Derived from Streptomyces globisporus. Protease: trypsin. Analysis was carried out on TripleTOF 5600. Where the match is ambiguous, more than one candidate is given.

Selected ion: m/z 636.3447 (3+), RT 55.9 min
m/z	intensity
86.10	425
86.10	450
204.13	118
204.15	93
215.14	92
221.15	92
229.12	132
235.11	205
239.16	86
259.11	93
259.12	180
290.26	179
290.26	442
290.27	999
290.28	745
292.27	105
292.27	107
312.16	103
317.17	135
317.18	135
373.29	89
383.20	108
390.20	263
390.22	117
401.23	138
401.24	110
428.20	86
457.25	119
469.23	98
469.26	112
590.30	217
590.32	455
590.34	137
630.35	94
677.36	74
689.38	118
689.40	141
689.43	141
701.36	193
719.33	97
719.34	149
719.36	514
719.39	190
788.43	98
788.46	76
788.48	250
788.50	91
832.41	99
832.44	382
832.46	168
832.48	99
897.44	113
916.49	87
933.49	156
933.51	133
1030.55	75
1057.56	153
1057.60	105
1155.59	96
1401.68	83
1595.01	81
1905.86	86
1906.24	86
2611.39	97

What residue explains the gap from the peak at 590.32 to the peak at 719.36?
The step is 129.04; glutamate (E) has residue mass 129.04 and matches it.

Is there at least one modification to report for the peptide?
No, none.

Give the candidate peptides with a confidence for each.
IDLPHLVWTLESLADGK, probability 0.99

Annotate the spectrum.
- 86.10: imm L/I
- 204.13: y2
- 229.12: b2
- 390.20: y4
- 590.32: y6
- 630.35: precursor-H2O+++
- 689.40: b6
- 719.36: y7
- 788.46: b7
- 832.44: y8
- 933.49: y9
- 1057.60: b9-H2O